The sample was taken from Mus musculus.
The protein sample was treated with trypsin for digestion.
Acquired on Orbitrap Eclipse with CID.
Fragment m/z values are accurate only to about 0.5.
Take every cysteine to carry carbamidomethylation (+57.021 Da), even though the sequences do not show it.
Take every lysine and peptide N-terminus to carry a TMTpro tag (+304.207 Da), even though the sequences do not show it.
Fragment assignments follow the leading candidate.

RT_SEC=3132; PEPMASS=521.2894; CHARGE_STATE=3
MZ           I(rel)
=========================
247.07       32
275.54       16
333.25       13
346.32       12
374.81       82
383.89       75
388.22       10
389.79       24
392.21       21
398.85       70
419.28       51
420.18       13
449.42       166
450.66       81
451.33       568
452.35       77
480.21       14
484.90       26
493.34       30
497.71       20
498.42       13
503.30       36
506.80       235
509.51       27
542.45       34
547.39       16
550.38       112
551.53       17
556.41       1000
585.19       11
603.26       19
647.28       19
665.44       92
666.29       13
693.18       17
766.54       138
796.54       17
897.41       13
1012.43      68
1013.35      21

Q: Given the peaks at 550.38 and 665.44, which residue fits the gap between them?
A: For a gap of 115.06, the match is aspartate (D), with residue mass 115.03.

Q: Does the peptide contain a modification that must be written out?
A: None to report.

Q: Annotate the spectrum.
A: y1 451.33, y2 550.38, y3 665.44, y4++ 398.85, b1 419.28, b4 766.54, b4++ 383.89, b5 897.41, b5++ 449.42, b6 1012.43, b6++ 506.80, b7++ 556.41, y4-H2O++ 389.79, b4-H2O++ 374.81, b1 isotope 420.18, y1 isotope 452.35, y2 isotope 551.53, y3 isotope 666.29, b6 isotope 1013.35

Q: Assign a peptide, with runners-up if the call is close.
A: NPSYMDVK
Certainty: high

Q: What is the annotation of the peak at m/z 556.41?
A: The signal at m/z 556.41 is annotated b7++: the first 7 residues (NPSYMDV), charge 2+.

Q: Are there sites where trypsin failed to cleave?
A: No site was missed.

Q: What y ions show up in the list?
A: y1, y2, y3 and y4.